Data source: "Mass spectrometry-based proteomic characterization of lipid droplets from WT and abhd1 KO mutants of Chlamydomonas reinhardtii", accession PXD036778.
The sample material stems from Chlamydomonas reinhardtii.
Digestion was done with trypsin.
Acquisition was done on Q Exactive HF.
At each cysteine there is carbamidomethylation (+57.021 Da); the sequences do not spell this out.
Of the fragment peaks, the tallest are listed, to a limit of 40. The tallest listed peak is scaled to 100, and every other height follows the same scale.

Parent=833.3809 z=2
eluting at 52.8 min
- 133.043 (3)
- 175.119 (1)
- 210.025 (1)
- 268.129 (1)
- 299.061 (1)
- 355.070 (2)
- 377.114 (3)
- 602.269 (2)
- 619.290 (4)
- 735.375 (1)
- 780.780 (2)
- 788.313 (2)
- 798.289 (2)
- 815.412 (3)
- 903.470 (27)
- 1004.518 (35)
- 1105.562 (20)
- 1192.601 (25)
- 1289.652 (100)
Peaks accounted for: [(175.119, "y1 +R"), (735.375, "y6"), (903.470, "y8 +AP"), (1004.518, "y9 +T"), (1105.562, "y10 +T"), (1192.601, "y11 +S"), (1289.652, "y12 +P"), (377.114, "b3 +TDC"), (815.412, "y7-NH3"), (133.043, "immonium C(cam)")]
Best candidate: TDCPSTTAPSSTVWR
Posterior probability: 0.99
Also possible: none close
Mods: only the fixed ones
Chemical formula: C69H108N20O26S
Monoisotopic mass: 1664.7464 Da
Precursor error: +0.5 ppm
Bond coverage: 7 of 14
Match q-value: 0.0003
Protein: Uncharacterized protein (CHLRE_01g010400v5, A8HP72)
Position in protein: 74-88
Protein's organism: Chlamydomonas reinhardtii
Residues the ladder does not order: T1-C3, A8-P9, S10-W14